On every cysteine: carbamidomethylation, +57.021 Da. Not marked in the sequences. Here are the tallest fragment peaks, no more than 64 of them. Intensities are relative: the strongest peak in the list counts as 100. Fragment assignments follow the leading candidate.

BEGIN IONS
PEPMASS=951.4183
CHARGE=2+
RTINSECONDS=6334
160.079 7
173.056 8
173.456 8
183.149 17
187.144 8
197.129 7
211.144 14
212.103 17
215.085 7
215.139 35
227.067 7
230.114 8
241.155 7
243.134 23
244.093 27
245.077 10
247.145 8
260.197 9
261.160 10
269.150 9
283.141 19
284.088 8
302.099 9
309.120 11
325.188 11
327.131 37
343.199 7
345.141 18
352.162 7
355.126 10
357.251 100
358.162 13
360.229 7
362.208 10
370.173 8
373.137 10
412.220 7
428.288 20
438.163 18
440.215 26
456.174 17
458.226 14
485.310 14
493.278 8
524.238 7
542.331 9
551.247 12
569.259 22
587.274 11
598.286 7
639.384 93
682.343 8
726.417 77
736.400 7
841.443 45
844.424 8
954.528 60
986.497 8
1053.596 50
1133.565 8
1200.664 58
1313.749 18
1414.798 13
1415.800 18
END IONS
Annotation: 736.400 [y6]; 986.497 [y8 +SY]; 1133.565 [y9 +F]; 215.085 [b2-H2O]
Candidates, best first: {"MTEDEYFSYFNNITK": "60%"}
Likely interfering peptide: LEDGATLFVLDSPGGAPIK [z=2] - 243.134 [b2]; 260.197 [y2]; 357.251 [y3]; 358.162 [b3]; 428.288 [y4]; 485.310 [y5]; 542.331 [y6]; 639.384 [y7]; 726.417 [y8]; 841.443 [y9]; 954.528 [y10]; 1053.596 [y11]; 1200.664 [y12]; 1313.749 [y13]; 1414.798 [y14]

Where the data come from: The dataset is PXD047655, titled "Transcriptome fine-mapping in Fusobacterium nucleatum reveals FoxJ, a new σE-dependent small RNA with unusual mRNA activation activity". The sample was obtained from Fusobacterium nucleatum subsp. nucleatum ATCC 23726. Sample conditions: strain: ATCC 23726; material: cells; genome: NZ_CP028109.1. Protein cleavage by trypsin. How were the spectra acquired? On Orbitrap Fusion, using HCD.